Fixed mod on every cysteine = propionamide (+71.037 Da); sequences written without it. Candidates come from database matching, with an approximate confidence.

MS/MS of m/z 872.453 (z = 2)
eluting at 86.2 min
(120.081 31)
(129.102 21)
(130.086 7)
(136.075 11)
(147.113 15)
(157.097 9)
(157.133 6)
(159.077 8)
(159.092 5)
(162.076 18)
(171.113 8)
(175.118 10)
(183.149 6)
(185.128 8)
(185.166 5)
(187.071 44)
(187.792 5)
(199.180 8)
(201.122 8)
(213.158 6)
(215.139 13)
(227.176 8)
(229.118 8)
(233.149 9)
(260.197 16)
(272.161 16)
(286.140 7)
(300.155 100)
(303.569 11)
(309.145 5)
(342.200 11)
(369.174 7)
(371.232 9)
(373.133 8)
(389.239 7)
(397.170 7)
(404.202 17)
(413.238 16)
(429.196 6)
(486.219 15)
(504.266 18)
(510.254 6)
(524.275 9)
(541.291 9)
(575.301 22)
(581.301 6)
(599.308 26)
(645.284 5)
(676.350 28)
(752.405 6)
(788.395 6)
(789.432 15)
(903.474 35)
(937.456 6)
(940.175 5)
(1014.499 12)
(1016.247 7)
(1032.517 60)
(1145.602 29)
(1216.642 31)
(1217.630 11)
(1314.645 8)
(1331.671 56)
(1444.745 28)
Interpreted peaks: 147.113 (y1), 260.197 (y2), 389.239 (y3), 504.266 (y4), 575.301 (y5), 676.350 (y6), 789.432 (y7), 903.474 (y8), 1032.517 (y9), 1145.602 (y10), 1216.642 (y11), 1331.671 (y12), 1444.745 (y13), 187.071 (b2), 300.155 (b3), 413.238 (b4), 599.308 (b6), 129.102 (y1-H2O), 130.086 (y1-NH3), 371.232 (y3-H2O), 1014.499 (y9-H2O), 1314.645 (y12-NH3), 510.254 (b5-H2O), 937.456 (b9-H2O), 159.077 (a2), 272.161 (a3), 157.133 (int AI-CO), 185.128 (int AI), 199.180 (int IL-CO), 201.122 (int LD-CO), 215.139 (int LT), 227.176 (int IL), 229.118 (int LD), 342.200 (int ILD), 429.196 (int DALE)
Best candidate: DAILDALENLTADELK 0.99
PTMs: none | Molecular formula: C75H126N18O29 | Monoisotopic mass: 1742.8938 Da | Taxon: Bos taurus

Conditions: The sample was prepared from Bos taurus. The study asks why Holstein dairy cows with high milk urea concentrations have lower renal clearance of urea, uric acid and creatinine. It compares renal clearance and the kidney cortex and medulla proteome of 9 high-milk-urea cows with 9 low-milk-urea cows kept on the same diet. Sample details: strain: German Holstein; material: kidney cortex and medulla; medium: total mixed ration, 15% crude protein. The peptides come from proteins digested with trypsin. Instrument used: Q Exactive HF.